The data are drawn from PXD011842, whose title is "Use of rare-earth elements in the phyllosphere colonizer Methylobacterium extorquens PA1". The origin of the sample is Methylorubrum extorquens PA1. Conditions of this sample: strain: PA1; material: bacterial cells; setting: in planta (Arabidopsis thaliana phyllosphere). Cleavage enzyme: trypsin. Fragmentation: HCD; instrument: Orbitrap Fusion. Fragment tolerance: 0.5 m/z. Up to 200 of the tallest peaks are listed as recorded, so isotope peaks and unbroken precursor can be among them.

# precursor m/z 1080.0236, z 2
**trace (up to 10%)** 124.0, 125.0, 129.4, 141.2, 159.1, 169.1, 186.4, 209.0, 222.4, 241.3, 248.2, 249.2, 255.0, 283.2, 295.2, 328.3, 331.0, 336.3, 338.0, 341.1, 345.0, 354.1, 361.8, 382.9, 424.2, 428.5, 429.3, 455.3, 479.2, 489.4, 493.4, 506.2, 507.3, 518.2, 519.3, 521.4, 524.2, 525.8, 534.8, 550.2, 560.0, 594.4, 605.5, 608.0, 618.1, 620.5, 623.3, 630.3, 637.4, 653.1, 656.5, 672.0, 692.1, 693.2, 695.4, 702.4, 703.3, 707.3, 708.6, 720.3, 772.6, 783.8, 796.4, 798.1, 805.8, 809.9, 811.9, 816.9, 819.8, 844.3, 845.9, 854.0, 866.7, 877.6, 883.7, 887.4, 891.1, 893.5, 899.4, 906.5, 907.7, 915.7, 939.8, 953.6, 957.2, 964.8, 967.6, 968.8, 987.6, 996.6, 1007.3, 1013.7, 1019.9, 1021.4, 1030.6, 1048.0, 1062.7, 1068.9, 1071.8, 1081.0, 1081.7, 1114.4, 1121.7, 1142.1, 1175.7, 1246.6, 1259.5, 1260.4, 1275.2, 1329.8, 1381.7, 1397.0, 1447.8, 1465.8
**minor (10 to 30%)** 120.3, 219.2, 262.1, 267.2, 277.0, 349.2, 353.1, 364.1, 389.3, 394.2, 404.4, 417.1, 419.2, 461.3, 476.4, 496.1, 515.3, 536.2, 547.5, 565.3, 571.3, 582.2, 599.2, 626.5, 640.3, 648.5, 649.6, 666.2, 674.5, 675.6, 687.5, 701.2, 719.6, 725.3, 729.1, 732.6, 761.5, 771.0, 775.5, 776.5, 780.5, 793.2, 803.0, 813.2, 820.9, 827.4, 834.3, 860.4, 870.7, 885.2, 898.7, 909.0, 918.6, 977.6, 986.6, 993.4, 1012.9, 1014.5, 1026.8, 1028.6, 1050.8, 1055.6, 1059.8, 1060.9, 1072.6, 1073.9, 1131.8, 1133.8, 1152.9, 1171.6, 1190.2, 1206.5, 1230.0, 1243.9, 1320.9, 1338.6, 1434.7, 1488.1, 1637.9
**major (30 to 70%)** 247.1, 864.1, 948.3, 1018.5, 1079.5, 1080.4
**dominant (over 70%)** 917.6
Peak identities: 262.1: y2, 476.4: y4, 547.5: y5, 648.5: y6, 719.6: y7, 917.6: y9, 1018.5: y10, 1131.8: y11, 1434.7: y14, 957.2: y18²⁺, 1030.6: y19²⁺, 247.1: b2, 394.2: b3, 725.3: b6, 1028.6: b9, 1329.8: y13-H2O, 948.3: y18-H2O²⁺, 707.3: b6-H2O, 219.2: a2, 120.3: immonium F, 649.6: y6 iso1, 918.6: y9 iso1
Putative peptide: VFFESDSTDLTPTATATLDK
Certainty: confident
Close rivals: none found
PTMs: none | Calculated monoisotopic mass: 2158.0318 Da | Mass error: +0.4 ppm | Intensity explained: 21% | Backbone bonds with an ion: 12 of 19 | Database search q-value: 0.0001 | Source protein: Peptidoglycan-associated lipoprotein (pal, A0AAX3WF52) | Location: 62-81